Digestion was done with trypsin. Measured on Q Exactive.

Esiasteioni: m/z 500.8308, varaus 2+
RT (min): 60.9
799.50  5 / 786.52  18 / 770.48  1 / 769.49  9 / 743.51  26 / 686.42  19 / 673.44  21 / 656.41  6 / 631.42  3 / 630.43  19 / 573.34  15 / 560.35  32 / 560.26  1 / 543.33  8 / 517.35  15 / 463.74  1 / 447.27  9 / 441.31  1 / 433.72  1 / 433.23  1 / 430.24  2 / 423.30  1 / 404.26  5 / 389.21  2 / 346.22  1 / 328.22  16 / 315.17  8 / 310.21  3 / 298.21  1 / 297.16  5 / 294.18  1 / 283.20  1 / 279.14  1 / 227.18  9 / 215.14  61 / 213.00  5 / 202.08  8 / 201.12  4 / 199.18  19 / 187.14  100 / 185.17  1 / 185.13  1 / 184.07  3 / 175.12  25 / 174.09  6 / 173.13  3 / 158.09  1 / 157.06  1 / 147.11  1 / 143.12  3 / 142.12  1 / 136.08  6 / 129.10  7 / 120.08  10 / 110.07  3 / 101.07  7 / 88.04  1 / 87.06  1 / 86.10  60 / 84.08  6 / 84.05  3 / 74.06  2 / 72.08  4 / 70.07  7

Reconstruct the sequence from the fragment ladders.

Precursor record: m/z 500.8308 | charge 2+ | neutral mass 999.647 Da.

y series (read from the C-terminus; start 19.018, water plus a proton):
y1 175.12: +156.10 = R
y2 346.22: +171.10 = K(+43.01)
y3 447.27: +101.05 = T
y4 560.35: +113.08 = L/I
y5 673.44: +113.09 = L/I
y6 786.52: +113.08 = L/I
Gap from the last y ion to MH+: 214.13 = tentatively L/I + T, order unknown

b series, read from the N-terminus, beginning at a proton (1.007):
b2 215.14: +214.13 = tentatively L/I + T, order unknown
b3 328.22: +113.08 = L/I
b4 441.31: +113.09 = L/I

Result: (214.13 Da)LLLTK(carb)R, incomplete where a mass is shown. L = Leu or Ile.

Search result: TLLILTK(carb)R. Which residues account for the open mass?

Gap 214.13 -> TL (214.132)
Its calculated mass is 999.644 Da, and the precursor gives 999.647.

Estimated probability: 90%
Fragment annotation: 187.14 a2; 215.14 b2; 86.10 immonium L/I; 560.35 y4; 175.12 y1; 673.44 y5; 199.18 int(LL-CO); 786.52 y6; 328.22 b3; 447.27 y3; 227.18 int(LL); 769.49 y6-NH3; 543.33 y4-NH3; 656.41 y5-NH3; 310.21 b3-H2O; 74.06 a1; 430.24 y3-NH3; 158.09 y1-NH3; 441.31 b4; 346.22 y2; 423.30 b4-H2O